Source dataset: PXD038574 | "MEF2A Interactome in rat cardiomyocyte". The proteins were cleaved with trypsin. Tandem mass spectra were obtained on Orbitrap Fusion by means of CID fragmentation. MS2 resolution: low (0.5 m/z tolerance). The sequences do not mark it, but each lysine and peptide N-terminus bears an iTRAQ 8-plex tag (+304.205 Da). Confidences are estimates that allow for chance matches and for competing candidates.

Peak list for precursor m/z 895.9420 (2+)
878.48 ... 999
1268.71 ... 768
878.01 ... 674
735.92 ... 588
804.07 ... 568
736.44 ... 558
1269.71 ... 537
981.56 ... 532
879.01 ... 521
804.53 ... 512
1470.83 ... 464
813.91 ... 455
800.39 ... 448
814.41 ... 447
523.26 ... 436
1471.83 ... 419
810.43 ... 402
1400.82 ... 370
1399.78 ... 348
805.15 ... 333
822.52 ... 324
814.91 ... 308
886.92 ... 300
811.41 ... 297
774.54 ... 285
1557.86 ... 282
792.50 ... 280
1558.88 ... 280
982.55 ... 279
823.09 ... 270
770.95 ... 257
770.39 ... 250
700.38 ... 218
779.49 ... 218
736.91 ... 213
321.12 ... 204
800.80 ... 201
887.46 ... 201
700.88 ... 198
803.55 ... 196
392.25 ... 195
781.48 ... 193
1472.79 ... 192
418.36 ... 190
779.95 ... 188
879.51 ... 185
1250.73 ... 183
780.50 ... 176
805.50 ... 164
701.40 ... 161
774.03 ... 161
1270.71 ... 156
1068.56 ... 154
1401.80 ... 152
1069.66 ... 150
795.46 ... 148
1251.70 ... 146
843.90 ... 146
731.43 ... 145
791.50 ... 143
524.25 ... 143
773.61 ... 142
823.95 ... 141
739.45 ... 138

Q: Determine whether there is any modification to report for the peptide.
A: The answer is no.

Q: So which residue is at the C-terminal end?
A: Glutamine, i.e. Q.

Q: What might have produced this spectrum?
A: IDFDSVSSIMASSQ
Confidence: 99%

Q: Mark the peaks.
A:
| m/z | ion |
|---|---|
| 321.12 | y3 |
| 392.25 | y4 |
| 418.36 | b1 |
| 523.26 | y5 |
| 524.25 | y5 isotope |
| 792.50 | y8-H2O |
| 795.46 | b4 |
| 810.43 | y8 |
| 886.92 | p-H2O++ |
| 981.56 | b6 |
| 982.55 | b6 isotope |
| 1068.56 | b7 |
| 1250.73 | b9-H2O |
| 1251.70 | b9-H2O isotope |
| 1268.71 | b9 |
| 1269.71 | b9 isotope |
| 1399.78 | b10 |
| 1400.82 | b10 isotope |
| 1470.83 | b11 |
| 1471.83 | b11 isotope |
| 1557.86 | b12 |
| 1558.88 | b12 isotope |

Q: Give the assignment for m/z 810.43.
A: m/z 810.43 represents y8, namely the last 8 residues (SSIMASSQ), charge 1+.